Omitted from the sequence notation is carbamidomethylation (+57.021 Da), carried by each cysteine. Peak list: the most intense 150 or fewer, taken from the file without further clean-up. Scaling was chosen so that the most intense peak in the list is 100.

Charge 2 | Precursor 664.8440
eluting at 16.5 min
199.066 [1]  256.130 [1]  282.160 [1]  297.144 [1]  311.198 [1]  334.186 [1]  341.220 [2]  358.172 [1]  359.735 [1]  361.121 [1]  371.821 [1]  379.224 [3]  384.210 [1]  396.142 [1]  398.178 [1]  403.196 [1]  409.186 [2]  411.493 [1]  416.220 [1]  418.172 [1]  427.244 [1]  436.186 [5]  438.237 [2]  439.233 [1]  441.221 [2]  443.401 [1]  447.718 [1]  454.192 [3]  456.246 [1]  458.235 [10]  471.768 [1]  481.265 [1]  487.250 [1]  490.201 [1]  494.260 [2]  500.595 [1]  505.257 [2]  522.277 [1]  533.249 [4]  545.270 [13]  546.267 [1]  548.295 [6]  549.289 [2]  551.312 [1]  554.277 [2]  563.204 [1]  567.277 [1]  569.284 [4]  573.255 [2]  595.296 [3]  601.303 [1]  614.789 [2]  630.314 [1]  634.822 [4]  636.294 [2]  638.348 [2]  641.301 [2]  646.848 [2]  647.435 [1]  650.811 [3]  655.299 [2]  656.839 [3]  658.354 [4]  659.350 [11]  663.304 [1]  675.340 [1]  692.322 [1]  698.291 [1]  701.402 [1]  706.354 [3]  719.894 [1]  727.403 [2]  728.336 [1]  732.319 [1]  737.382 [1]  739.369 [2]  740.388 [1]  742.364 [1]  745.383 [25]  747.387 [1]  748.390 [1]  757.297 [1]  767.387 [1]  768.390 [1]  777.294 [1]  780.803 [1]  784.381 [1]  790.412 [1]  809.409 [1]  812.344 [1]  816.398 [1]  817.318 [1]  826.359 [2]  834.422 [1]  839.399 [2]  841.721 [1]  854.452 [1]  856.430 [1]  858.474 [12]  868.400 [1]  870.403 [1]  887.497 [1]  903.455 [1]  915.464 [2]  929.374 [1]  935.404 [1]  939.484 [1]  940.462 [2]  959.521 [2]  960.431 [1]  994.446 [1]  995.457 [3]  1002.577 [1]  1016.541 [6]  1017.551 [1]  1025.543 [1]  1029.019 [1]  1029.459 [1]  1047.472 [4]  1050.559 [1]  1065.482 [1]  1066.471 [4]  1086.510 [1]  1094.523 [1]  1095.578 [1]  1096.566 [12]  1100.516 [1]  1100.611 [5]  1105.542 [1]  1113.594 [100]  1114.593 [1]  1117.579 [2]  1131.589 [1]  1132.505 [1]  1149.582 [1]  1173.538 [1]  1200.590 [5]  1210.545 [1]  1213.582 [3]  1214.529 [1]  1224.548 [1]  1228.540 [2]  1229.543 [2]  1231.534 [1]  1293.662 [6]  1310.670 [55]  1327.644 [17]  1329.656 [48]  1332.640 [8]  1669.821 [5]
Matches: {"QSPGTLSLSPGER": 0.99}
Elemental formula: C55H93N17O21
Calculated monoisotopic mass: 1327.6732 Da
Intensity explained: 38%
Source protein: Immunoglobulin kappa variable 3-20 (IGKV3-20, P01619)
Location: 26-38
Protein's organism: Homo sapiens
Measured neutral mass: 1327.673 Da
Cleavage: one end was not made by the enzyme
Peaks accounted for:
m/z 1113.594: y11
m/z 745.383: y7
m/z 545.270: y5
m/z 858.474: y8
m/z 1096.566: y11-NH3
m/z 458.235: y4
m/z 548.295: y11-H2O++
m/z 1016.541: y10
m/z 658.354: y6
m/z 454.192: b5-NH3
m/z 959.521: y9
m/z 1017.551: y10 isotope
m/z 1114.593: y11 isotope
m/z 1095.578: y11-H2O
m/z 567.277: b6-NH3
m/z 456.246: internal-PGTLS
m/z 256.130: internal-PGT

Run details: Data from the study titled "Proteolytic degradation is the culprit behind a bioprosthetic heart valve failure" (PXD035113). Biological source: Homo sapiens. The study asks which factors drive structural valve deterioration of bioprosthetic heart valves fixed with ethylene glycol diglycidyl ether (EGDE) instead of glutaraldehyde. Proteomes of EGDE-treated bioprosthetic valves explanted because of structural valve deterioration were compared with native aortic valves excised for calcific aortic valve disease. Proteins were cut into peptides with trypsin. Instrument for these spectra: maXis.